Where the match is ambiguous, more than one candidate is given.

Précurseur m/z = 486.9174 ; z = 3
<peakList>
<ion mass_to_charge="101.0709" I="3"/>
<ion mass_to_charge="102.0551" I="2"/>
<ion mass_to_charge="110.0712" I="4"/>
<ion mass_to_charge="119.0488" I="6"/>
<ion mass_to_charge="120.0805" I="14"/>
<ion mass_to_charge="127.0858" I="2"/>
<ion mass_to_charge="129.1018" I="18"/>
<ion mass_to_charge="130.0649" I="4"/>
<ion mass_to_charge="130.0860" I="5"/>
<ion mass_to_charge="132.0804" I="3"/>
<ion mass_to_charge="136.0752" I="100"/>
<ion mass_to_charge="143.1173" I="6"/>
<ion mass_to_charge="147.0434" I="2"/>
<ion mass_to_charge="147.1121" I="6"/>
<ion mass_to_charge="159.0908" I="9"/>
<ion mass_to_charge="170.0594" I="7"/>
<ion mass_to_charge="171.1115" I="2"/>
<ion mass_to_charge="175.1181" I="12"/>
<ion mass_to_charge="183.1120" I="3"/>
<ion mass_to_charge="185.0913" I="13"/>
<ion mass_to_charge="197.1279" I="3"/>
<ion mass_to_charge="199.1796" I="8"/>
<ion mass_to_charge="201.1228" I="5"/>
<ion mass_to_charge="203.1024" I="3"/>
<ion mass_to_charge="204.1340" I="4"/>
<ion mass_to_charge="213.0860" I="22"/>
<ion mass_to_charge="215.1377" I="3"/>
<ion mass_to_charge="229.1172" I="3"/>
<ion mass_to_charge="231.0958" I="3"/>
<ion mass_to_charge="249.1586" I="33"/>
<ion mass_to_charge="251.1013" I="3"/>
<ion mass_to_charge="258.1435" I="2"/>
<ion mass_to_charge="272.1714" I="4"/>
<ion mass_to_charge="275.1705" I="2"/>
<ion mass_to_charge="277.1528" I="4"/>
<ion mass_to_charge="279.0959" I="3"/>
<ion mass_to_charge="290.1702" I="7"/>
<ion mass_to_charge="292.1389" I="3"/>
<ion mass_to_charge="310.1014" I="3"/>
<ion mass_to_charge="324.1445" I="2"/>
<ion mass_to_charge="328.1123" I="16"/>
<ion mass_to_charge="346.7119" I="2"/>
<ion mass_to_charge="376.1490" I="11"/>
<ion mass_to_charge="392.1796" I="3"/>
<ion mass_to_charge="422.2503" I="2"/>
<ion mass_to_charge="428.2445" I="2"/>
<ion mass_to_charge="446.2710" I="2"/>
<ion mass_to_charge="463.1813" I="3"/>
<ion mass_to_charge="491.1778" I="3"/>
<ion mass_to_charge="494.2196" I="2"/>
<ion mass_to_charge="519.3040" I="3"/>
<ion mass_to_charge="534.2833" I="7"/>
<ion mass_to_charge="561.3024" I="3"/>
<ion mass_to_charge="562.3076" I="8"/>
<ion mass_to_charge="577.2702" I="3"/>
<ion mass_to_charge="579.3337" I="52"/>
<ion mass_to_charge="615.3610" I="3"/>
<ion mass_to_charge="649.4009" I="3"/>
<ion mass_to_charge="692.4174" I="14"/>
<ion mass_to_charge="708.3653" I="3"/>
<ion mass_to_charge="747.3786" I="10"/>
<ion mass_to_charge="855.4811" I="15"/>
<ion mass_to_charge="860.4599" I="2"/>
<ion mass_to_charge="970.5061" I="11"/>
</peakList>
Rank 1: YLDPDYLPH(+57.02)LR
Match confidence: fair, 70%
Other possibilities: none of these (speculative, 30%)
Precursor neutral mass: 1457.730 Da
Peaks accounted for: imm. H (110.07), imm. Y (136.08), y1 (175.12), internal-DP-CO (185.09), internal-LD-CO (201.12), internal-DP (213.09), internal-LD (229.12), a2 (249.16), internal-DY-CO (251.10), b2 (277.15), internal-DY (279.10), y4 2+ (290.17), internal-PH(+57.02) (292.14), internal-DPD (328.11), y5 2+ (346.71), internal-PDY (376.15), b3 (392.18), y6 2+ (428.24), internal-DPDY (491.18), y8 2+ (534.28), y4-NH3 (562.31), b9-H2O 2+ (577.27), y4 (579.33), y5 (692.42), y6 (855.48), y7 (970.51)

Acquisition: Organism of origin: Phaeodactylum tricornutum. Experimental condition: material: cells. Proteins were subjected to digestion with trypsin. Recorded on Q Exactive Plus.